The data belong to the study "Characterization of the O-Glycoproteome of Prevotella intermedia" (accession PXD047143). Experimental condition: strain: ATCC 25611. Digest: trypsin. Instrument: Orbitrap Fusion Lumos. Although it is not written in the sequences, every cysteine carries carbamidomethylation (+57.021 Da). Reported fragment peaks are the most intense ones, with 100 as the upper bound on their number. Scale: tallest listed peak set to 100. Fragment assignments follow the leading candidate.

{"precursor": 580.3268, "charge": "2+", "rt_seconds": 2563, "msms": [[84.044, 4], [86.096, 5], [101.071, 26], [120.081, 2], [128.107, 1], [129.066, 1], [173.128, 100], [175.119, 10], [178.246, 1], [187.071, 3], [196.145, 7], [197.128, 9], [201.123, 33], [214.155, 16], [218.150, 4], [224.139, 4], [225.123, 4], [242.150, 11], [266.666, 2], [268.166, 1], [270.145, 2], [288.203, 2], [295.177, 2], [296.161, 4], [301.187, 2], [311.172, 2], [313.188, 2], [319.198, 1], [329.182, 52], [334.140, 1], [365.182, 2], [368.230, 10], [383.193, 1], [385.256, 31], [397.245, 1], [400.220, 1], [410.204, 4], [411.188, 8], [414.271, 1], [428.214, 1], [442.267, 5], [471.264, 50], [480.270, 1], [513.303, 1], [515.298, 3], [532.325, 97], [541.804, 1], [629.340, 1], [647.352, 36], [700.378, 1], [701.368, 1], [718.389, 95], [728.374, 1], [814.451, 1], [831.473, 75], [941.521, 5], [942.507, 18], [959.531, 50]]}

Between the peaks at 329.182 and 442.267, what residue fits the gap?
For a gap of 113.085, the match is leucine or isoleucine (L/I), with residue mass 113.084.

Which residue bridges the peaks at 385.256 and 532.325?
The distance between the peaks is 147.069, which fits the residue mass of phenylalanine (F), 147.068.

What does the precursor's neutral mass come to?
Applying (m/z − 1.00728) × 2 yields 1158.639 Da.

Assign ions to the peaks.
84.044 immonium Q-NH3, 86.096 immonium L/I, 101.071 immonium Q, 120.081 immonium F, 173.128 a2, 175.119 y1, 187.071 internal-AD, 201.123 b2, 214.155 internal-IQ-CO, 242.150 internal-IQ, 288.203 y2, 301.187 a3, 311.172 b3-H2O, 313.188 internal-QIA, 329.182 b3, 334.140 internal-ADF, 368.230 y3-NH3, 385.256 y3, 414.271 a4, 428.214 internal-QIAD, 442.267 b4, 471.264 y8-H2O++, 480.270 y8++, 513.303 b5, 515.298 y4-NH3, 532.325 y4, 629.340 y5-H2O, 647.352 y5, 700.378 y6-H2O, 701.368 y6-NH3, 718.389 y6, 814.451 y7-NH3, 831.473 y7, 941.521 y8-H2O, 942.507 y8-NH3, 959.531 y8

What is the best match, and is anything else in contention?
#1 SIQIADFPIR (0.99)

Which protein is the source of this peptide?
Lipopolysaccharide-assembly (CLI71_06475, A0A1P8JKF9), residues 44 to 53 (not unique: other genes encoding it, 5).